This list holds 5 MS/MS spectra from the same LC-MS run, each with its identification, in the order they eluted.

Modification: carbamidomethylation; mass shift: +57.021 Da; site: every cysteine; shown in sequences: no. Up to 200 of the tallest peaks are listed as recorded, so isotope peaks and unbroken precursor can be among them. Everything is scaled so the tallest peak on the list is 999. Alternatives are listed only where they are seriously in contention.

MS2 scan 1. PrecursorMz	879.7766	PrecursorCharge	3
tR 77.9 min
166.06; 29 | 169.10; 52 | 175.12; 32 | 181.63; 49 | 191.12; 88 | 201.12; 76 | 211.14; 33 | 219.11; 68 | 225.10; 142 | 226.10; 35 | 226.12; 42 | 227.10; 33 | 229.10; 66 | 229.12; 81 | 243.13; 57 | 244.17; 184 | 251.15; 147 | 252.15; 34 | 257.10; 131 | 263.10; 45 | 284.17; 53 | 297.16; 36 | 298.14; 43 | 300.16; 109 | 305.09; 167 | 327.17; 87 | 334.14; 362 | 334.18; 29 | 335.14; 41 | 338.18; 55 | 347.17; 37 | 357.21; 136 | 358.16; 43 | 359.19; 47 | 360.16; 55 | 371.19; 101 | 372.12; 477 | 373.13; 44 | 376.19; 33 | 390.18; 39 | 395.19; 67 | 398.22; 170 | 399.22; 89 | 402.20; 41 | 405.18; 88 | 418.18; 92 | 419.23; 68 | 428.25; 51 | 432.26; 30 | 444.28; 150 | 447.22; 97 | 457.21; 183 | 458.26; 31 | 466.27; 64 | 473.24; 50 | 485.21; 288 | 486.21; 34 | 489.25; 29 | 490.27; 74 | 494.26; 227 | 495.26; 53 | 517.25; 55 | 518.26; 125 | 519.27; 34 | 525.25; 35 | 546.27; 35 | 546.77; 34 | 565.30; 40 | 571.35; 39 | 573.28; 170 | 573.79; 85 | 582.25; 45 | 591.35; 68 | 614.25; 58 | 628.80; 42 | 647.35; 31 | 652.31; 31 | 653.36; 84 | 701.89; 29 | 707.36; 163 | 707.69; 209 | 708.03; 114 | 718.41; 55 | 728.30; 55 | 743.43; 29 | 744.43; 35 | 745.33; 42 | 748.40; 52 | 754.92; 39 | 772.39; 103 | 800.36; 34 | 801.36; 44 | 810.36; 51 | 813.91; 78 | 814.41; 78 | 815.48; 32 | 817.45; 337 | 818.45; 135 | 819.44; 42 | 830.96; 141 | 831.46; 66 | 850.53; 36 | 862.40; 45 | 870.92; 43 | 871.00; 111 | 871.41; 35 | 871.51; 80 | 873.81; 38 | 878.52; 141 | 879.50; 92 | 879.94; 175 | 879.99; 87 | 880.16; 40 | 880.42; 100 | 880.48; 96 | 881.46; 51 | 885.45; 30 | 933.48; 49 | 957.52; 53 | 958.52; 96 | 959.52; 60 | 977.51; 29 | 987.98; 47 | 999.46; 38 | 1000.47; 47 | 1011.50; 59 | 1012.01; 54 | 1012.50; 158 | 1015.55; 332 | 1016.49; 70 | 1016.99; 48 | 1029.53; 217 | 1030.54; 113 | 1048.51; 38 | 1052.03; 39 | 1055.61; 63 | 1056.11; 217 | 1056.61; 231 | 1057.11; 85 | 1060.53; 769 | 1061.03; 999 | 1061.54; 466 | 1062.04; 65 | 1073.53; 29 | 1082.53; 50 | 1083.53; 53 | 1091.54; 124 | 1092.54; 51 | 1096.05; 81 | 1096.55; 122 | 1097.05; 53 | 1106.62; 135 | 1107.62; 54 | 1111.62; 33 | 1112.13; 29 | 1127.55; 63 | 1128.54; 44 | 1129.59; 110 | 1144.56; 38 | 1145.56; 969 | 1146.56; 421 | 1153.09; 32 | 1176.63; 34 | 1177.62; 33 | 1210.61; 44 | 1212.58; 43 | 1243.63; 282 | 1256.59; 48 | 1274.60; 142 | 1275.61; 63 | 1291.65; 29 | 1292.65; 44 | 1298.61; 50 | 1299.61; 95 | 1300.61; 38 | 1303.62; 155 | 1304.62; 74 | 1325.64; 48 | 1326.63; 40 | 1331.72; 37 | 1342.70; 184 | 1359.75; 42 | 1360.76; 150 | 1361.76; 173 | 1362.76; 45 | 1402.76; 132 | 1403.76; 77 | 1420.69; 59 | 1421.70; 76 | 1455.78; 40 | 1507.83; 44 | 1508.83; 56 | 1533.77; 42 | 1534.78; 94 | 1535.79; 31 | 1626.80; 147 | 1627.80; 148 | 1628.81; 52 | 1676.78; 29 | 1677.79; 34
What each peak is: 1061.03 y19 2+ isotope, 1060.53 y19 2+, 1061.54 y19 2+ 2nd isotope, 334.14 b3, 817.45 y7, 494.26 PPEAV internal, 1029.53 y9, 1012.50 y9-NH3, 444.28 y4, 1627.80 y14 isotope, 1626.80 y14, 818.45 y7 isotope, 518.26 b5, 1096.55 y20 2+ isotope, 1030.54 y9 isotope, 300.16 DLA internal, 447.22 b4, 191.12 a2, 1096.05 y20 2+, 813.91 y14 2+, 814.41 y14 2+ isotope, 490.27 a5, 591.35 y5, 419.23 a4, 219.11 b2, 395.19 APPE internal, 1062.04 y19 2+ 3rd isotope, 495.26 PPEAV internal isotope, 1097.05 y20 2+ 2nd isotope, 1628.81 y14 2nd isotope, 298.14 PEA internal, 335.14 b3 isotope, 1052.03 y19-NH3 2+, 1144.56 y10, 519.27 b5 isotope, 376.19 FDL internal
Candidate peptides:
- AFDLAPPEAVPEQKDPDPEFPTVK, very likely, 90%

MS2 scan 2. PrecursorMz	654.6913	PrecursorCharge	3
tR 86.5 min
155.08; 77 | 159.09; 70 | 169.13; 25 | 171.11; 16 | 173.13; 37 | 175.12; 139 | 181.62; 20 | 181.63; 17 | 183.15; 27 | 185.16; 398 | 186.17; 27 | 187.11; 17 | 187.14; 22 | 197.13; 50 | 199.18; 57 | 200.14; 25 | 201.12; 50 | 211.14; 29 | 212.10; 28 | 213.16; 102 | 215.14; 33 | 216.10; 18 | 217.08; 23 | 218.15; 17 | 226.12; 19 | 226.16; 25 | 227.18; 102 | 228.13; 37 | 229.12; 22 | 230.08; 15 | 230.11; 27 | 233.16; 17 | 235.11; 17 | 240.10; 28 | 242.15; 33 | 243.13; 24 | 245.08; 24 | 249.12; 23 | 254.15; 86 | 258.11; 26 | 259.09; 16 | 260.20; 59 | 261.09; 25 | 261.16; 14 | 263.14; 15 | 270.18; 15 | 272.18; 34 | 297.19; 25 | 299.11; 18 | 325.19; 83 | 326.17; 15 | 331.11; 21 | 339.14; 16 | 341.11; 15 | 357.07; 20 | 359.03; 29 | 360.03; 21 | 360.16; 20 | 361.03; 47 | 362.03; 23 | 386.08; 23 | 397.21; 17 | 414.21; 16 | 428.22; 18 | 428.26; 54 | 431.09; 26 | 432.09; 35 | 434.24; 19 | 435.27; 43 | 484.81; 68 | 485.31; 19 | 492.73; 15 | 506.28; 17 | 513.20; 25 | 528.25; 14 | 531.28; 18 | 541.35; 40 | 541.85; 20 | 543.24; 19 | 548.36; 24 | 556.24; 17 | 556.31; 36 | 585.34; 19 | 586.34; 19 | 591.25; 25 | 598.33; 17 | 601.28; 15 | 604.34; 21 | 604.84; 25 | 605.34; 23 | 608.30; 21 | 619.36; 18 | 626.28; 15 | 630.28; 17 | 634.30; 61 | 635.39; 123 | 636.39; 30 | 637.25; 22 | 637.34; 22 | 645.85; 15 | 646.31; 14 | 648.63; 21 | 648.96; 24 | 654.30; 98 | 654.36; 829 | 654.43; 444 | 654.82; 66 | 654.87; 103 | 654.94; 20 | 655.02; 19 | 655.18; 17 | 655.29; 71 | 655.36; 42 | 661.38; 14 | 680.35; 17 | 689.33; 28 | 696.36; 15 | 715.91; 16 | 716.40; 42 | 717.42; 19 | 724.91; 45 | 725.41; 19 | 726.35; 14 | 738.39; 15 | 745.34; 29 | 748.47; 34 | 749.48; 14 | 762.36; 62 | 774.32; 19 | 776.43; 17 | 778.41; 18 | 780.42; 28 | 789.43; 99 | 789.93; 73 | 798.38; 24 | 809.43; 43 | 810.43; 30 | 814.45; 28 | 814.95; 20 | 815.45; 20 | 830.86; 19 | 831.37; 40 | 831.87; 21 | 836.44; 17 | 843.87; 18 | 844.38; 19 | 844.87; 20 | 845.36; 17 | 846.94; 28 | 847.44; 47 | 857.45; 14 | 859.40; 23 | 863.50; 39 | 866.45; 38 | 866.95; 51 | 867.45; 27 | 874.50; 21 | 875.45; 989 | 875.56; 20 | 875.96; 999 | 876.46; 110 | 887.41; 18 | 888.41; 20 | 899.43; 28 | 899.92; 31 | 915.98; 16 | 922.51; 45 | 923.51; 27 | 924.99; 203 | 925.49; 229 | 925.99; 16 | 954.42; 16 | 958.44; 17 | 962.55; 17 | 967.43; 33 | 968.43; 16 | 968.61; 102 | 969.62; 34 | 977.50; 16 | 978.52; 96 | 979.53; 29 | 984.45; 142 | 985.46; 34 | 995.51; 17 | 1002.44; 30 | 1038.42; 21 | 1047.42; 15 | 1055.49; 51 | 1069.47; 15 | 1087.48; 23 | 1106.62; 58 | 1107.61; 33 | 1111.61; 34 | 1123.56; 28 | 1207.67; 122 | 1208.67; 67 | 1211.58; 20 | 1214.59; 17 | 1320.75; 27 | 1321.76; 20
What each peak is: 875.96 y15 2+ isotope, 875.45 y15 2+, 185.16 a2, 925.49 y16 2+ isotope, 924.99 y16 2+, 175.12 y1, 635.39 y5, 1207.67 y10, 876.46 y15 2+ 2nd isotope, 213.16 b2, 789.43 y13 2+, 978.52 y8, 789.93 y13 2+ isotope, 1208.67 y10 isotope, 1106.62 y9, 866.95 y15-NH3 2+, 201.12 IS internal, 197.13 LT-H2O internal, 847.44 y14 2+ isotope, 724.91 y12 2+, 435.27 y3, 716.40 y12-NH3 2+, 863.50 y7, 866.45 y15-H2O 2+, 173.13 IS-CO internal, 748.47 y6, 215.14 LT internal, 1107.61 y9 isotope, 242.15 QL internal, 636.39 y5 isotope, 979.53 y8 isotope, 846.94 y14 2+, 780.42 y13-H2O 2+, 240.10 EQ-H2O internal, 867.45 y15-NH3 2+ isotope, 186.17 a2 isotope, 1320.75 y11, 258.11 EQ internal, 604.84 y10 2+ isotope, 548.36 y4, 245.08 DE internal, 217.08 DE-CO internal, 605.34 y10 2+ 2nd isotope, 229.12 DI internal, 187.14 LT-CO internal, 604.34 y10 2+, 1321.76 y11 isotope, 725.41 y12 2+ isotope, 1214.59 b11, 233.16 IF-CO internal, 925.99 y16 2+ 2nd isotope, 915.98 y16-H2O 2+, 715.91 y12-H2O 2+, 270.18 b3, 261.16 IF internal, 749.48 y6 isotope
Candidate peptides:
- LVGDEQLTKDDISIFLR, near certain, 99%
Probable co-eluting peptide: TQLEELEDELQATEDAK, 3+, precursor 654.65. Ions: 218.15 y2, 230.11 b2, 601.28 b5, 634.30 y6, 762.36 y7, 958.44 b8, 1087.48 b9

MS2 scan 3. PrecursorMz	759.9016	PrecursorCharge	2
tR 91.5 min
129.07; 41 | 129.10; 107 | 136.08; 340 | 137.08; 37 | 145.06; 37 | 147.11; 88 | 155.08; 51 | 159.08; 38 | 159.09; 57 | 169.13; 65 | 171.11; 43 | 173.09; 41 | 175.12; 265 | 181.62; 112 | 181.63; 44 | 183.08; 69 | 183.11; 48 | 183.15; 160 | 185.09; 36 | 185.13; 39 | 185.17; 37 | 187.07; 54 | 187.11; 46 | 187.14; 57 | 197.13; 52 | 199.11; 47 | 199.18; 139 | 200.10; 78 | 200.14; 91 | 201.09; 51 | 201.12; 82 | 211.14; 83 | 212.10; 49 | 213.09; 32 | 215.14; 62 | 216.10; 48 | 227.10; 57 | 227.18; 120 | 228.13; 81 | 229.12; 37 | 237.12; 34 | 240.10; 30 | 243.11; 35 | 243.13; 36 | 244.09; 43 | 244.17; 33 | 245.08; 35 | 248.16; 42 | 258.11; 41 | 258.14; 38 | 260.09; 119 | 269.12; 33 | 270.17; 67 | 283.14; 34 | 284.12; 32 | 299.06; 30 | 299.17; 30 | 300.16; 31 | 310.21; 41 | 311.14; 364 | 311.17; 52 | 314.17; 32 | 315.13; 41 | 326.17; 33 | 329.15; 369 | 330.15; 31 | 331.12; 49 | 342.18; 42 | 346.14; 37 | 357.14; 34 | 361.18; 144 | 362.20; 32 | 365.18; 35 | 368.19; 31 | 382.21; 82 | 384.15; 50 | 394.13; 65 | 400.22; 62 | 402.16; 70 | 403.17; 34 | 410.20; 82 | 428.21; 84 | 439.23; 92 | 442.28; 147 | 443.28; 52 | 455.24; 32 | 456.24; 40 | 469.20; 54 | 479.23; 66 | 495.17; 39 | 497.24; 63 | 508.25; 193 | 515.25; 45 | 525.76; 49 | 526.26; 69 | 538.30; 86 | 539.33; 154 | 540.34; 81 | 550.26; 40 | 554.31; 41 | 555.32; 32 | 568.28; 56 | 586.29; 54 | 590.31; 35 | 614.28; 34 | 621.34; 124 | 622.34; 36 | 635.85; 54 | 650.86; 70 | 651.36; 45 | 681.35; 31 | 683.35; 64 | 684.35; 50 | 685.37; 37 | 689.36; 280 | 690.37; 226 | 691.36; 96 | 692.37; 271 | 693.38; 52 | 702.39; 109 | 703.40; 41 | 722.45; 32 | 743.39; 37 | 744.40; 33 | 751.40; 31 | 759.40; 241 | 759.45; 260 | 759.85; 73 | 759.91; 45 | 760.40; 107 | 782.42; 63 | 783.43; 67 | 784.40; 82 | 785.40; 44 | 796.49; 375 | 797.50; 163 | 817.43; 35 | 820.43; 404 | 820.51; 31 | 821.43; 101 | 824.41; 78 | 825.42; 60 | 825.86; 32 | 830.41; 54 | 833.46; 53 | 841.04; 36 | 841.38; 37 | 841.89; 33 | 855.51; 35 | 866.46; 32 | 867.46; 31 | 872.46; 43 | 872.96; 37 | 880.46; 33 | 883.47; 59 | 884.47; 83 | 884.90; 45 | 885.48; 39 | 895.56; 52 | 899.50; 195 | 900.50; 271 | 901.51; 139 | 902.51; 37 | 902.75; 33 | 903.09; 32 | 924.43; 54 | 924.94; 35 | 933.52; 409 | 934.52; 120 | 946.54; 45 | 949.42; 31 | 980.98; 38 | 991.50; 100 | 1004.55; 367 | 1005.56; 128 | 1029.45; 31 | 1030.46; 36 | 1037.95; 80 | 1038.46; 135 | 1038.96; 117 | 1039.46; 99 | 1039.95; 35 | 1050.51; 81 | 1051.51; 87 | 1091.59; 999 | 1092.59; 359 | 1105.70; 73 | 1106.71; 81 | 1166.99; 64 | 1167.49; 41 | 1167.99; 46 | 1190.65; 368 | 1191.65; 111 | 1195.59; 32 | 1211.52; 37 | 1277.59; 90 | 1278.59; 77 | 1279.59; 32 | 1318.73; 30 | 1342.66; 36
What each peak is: 1091.59 y10, 933.52 y8, 820.43 y7, 329.15 b3, 1190.65 y11, 1004.55 y9, 311.14 b3-H2O, 1092.59 y10 isotope, 692.37 y6, 175.12 y1, 508.25 y4, 361.18 y3, 1005.56 y9 isotope, 621.34 y5, 934.52 y8 isotope, 1191.65 y11 isotope, 821.43 y7 isotope, 200.14 QV-CO internal, 428.21 b4, 410.20 b4-H2O, 228.13 QV internal, 200.10 AQ internal, 650.86 y12-H2O 2+, 183.08 b2-H2O, 497.24 b5-H2O, 400.22 a4, 568.28 b6-H2O, 187.07 GE internal, 586.29 b6, 693.38 y6 isotope, 201.09 b2, 187.11 VS internal, 651.36 y12-H2O 2+ isotope, 515.25 b5, 173.09 a2, 185.13 AL internal, 258.14 VSA internal, 159.08 SA internal, 622.34 y5 isotope, 880.46 b9-H2O, 330.15 b3 isotope, 681.35 b7-H2O, 299.17 AQV internal
Candidate peptides:
- EAQVSALQALFGER, near certain, 99%
Probable co-eluting peptide: GFHLVEVTYDDVPIPNSPFK, 3+, precursor 758.72. Ions: 147.11 y1, 455.24 b4, 554.31 b5, 683.35 b6, 689.36 y6, 782.42 b7, 883.47 b8, 899.50 y8

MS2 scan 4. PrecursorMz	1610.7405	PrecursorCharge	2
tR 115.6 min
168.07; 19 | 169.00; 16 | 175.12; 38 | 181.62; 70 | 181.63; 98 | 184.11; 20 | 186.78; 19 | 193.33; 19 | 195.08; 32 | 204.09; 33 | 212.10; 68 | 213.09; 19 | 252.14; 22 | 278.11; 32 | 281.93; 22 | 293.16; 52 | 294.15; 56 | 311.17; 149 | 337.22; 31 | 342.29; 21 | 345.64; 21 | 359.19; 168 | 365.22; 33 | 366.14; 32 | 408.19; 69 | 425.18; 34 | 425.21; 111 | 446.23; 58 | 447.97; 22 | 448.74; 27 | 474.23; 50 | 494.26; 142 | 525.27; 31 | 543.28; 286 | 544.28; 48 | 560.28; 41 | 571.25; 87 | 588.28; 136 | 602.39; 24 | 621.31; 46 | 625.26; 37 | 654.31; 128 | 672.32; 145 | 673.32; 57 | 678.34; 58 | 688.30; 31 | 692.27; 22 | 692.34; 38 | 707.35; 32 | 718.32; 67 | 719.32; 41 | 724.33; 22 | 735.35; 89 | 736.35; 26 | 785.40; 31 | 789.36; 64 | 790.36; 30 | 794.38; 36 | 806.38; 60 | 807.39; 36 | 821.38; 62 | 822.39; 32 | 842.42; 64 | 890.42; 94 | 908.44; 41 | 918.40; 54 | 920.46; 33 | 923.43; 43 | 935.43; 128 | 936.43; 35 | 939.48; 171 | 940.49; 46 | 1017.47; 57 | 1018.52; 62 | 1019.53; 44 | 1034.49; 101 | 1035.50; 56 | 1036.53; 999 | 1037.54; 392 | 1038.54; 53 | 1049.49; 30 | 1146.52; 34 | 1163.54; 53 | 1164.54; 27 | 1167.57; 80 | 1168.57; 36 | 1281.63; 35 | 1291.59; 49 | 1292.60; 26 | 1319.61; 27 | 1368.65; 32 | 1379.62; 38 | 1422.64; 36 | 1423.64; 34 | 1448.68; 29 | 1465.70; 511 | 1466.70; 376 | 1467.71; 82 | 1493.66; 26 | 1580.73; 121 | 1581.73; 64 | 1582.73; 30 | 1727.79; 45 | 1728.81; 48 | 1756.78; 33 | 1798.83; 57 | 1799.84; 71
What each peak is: 1036.53 y10, 1465.70 y14, 1037.54 y10 isotope, 1466.70 y14 isotope, 543.28 y5, 939.48 y9, 359.19 y3, 311.17 b3, 672.32 y6, 494.26 PPGIE internal, 588.28 b5, 935.43 b8, 654.31 y6-H2O, 1580.73 y15, 425.21 b4, 1034.49 b9, 735.35 b6, 571.25 b5-NH3, 1467.71 y14 2nd isotope, 1167.57 y11, 1799.84 y17 isotope, 408.19 b4-NH3, 212.10 b2, 718.32 b6-NH3, 789.36 b7-NH3, 842.42 y8, 1581.73 y15 isotope, 1018.52 y10-H2O, 806.38 b7, 446.23 y4, 1017.47 b9-NH3, 1798.83 y17, 673.32 y6 isotope, 1035.50 b9 isotope, 294.15 b3-NH3, 918.40 b8-NH3, 1163.54 b10, 1038.54 y10 2nd isotope, 293.16 b3-H2O, 474.23 PVNY internal, 1291.59 b11, 544.28 y5 isotope, 1728.81 y16 isotope, 940.49 y9 isotope, 621.31 PVNYF internal, 1727.79 y16, 1019.53 y10-H2O isotope, 560.28 a5, 719.32 b6-NH3 isotope, 692.34 PVNYFA internal, 1422.64 b12, 1168.57 y11 isotope, 807.39 b7 isotope, 936.43 b8 isotope, 425.18 NYF internal, 1423.64 b12 isotope, 365.22 PPGI internal, 1368.65 y13, 707.35 a6, 278.11 NY internal, 195.08 b2-NH3, 525.27 y5-H2O, 785.40 y7, 1582.73 y15 2nd isotope, 790.36 b7-NH3 isotope, 1448.68 y14-NH3, 1164.54 b10 isotope, 1493.66 b13, 736.35 b6 isotope, 1292.60 b11 isotope, 252.14 PPG internal, 184.11 a2, 213.09 DP internal
Candidate peptides:
- NPVNYFAEVEQMAFDPSNMPPGIEPSPDK, near certain, 99%

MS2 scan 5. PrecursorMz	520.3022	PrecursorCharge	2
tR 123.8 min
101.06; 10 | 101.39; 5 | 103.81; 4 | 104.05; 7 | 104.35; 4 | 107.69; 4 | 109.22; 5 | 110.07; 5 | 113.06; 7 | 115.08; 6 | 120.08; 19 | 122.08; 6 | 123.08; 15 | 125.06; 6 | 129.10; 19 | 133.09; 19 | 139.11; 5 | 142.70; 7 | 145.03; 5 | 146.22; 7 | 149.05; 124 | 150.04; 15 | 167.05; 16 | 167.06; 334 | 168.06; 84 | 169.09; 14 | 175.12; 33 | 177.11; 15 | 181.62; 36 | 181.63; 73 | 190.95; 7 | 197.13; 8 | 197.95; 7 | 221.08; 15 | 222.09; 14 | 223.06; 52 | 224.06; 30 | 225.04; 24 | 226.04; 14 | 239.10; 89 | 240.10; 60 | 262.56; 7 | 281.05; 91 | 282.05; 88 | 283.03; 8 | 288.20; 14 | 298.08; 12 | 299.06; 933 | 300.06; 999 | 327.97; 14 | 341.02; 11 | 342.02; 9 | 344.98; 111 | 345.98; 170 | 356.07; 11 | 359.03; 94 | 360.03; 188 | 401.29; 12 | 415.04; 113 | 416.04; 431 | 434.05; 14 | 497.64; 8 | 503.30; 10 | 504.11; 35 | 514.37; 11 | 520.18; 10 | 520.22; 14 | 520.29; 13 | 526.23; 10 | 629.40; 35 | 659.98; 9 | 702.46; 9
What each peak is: 629.40 y5, 175.12 y1, 288.20 y2, 401.29 y3, 514.37 y4, 526.23 b4
Candidate peptides:
- (pyro)-QWIDLLLR, very likely, 90%

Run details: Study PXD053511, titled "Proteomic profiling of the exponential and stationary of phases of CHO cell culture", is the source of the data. Taxon: Cricetulus griseus. Sample details: strain: CHO-K1GS (non-antibody producing); material: cell pellet; medium: CD FortiCHO with 4 mM L-glutamine; treatment: cycloheximide before harvest; dose: 100 µg/ml for 5 min; time: 96 h (exponential phase). The peptides result from digestion with trypsin. Instrument: Orbitrap Eclipse, HCD.